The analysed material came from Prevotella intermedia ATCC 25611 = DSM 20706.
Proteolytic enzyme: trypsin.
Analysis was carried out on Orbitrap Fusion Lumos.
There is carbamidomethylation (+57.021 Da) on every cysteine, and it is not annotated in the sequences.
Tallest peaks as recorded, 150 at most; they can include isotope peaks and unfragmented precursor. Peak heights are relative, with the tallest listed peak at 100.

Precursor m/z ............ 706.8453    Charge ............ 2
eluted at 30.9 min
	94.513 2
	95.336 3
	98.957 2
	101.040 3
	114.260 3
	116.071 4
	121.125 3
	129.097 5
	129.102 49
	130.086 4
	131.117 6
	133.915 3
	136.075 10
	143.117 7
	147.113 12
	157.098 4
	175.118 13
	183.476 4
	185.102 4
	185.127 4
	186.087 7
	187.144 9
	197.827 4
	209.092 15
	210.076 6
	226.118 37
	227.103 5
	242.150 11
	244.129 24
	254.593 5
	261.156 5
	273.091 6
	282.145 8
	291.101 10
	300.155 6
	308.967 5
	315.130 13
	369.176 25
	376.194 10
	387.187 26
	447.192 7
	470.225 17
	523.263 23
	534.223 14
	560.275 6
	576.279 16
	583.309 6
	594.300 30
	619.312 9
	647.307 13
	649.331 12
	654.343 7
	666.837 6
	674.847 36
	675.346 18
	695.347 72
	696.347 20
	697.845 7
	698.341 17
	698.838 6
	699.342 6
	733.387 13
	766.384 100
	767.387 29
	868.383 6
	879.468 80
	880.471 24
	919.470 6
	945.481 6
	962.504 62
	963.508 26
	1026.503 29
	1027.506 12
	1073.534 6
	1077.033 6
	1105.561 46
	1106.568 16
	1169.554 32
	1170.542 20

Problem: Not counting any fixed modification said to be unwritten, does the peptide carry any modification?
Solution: Yes, this peptide has methylation on E3 and oxidation on M4.

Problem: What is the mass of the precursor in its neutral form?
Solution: The m/z less the proton mass (1.00728), all multiplied by 2, is 1411.676 Da.

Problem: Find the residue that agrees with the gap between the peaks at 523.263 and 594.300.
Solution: gap=71.037; residue=alanine (A); residue mass=71.037

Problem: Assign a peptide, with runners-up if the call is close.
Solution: DKE[+14.0157]M[+15.9949]LATAFSNR
Est. probability: 0.90

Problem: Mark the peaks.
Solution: 175.12 y1 | 185.13 int LA | 226.12 b2-H2O | 227.10 b2-NH3 | 244.13 b2 | 273.09 int E[+14.0157]M[+15.9949]-H2O | 291.10 int E[+14.0157]M[+15.9949] | 369.18 b3-H2O | 376.19 y3 | 387.19 b3 | 470.23 b4-CH4SO | 523.26 y4 | 534.22 b4 | 583.31 b5-CH4SO | 594.30 y5 | 619.31 a5 | 647.31 b5 | 649.33 y11(2+) | 654.34 b6-CH4SO | 674.85 prec-CH4SO(2+) | 675.35 prec-CH4SO(2+)+i | 695.35 y6 | 696.35 y6+i | 697.85 prec-H2O(2+) | 766.38 y7 | 767.39 y7+i | 879.47 y8 | 880.47 y8+i | 962.50 y9-CH4SO | 963.51 y9-CH4SO+i | 1026.50 y9 | 1027.51 y9+i | 1105.56 y10-CH4SO | 1106.57 y10-CH4SO+i | 1169.55 y10

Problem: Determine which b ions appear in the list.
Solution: b2, b3, b4 and b5.

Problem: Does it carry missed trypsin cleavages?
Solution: Missed after K2; count 1.